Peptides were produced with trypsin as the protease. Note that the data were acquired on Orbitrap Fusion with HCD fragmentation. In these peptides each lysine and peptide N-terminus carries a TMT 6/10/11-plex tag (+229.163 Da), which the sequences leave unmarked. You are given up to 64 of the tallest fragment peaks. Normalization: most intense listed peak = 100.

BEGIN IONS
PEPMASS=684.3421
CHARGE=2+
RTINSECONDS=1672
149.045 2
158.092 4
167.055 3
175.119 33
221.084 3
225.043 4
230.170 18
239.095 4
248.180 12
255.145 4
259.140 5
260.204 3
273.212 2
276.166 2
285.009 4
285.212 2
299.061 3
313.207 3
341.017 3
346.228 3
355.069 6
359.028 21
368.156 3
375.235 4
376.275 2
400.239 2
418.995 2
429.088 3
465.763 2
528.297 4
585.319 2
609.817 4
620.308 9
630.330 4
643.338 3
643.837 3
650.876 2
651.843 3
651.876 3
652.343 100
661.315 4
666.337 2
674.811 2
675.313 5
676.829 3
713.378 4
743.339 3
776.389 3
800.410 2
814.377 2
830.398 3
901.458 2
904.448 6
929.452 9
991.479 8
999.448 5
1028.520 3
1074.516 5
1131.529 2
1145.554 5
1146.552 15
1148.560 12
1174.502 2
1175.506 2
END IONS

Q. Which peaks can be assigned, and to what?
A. {"175.12": "y1 +R", "276.17": "y2 +T", "375.24": "y3 +V", "776.39": "y7", "904.45": "y8 +Q", "991.48": "y9 +S", "158.09": "y1-NH3", "259.14": "y2-NH3", "400.24": "b2-CH4SO", "528.30": "b3-CH4SO", "585.32": "b4-CH4SO", "713.38": "b5-CH4SO", "800.41": "b6-CH4SO", "929.45": "b7-CH4SO", "1028.52": "b8-CH4SO", "1074.52": "b8-H2O", "652.34": "precursor-CH4SO 2+", "230.17": "whole tag"}

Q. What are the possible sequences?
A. M(ox)SQGQSEVTR (near certain)

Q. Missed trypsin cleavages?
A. None.

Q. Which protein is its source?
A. Calcium-binding protein (Scp2, O16158), residues 146 to 155 (other genes whose proteins hold it: 1).

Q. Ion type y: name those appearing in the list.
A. y1, y2, y3, y7, y8 and y9.

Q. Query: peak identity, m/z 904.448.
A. Ion y8 is the peak at m/z 904.448: the last 8 residues (QGQSEVTR), charge 1+.